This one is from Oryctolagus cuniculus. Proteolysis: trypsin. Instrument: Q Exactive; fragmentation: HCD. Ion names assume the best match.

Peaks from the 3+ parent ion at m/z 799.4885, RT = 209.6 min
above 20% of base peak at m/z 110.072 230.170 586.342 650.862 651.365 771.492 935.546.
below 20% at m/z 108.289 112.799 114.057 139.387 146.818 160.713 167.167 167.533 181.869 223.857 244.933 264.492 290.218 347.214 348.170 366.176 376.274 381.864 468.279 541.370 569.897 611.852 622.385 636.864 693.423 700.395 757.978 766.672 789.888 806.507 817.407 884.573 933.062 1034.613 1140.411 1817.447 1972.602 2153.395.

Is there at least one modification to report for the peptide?
Yes, list a TMT 6/10/11-plex tag on the N-terminus and a TMT 6/10/11-plex tag on K18.

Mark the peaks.
376.27 -> y1+ +K(+229.16) | 771.49 -> y5+ | 884.57 -> y6+ +L | 622.39 -> b4+ | 693.42 -> b5+ +A | 347.21 -> b5++ | 806.51 -> b6+ +I | 935.55 -> b7+ +E | 468.28 -> b7++ | 1034.61 -> b8+ +V | 586.34 -> b9++ +H | 650.86 -> b10++ +E | 700.40 -> b11++ +V | 366.18 -> int. EVH | 110.07 -> imm H | 230.17 -> tag ion | 651.37 -> b10++ isotope

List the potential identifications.
#1 (+229.16)-HIAAAIEVHEVLLPGLQK(+229.16) (0.99)

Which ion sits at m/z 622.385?
The ion b4+ gives the peak at m/z 622.385; it corresponds to the first 4 residues (HIAA), charge 1+.

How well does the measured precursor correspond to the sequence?
Taking 799.4858 as the calculated m/z, the error equals +3.3 ppm.

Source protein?
Fumarate hydratase, mitochondrial (FH, G1TUE0), residues 194 to 211; it is shared, with other genes numbering 2.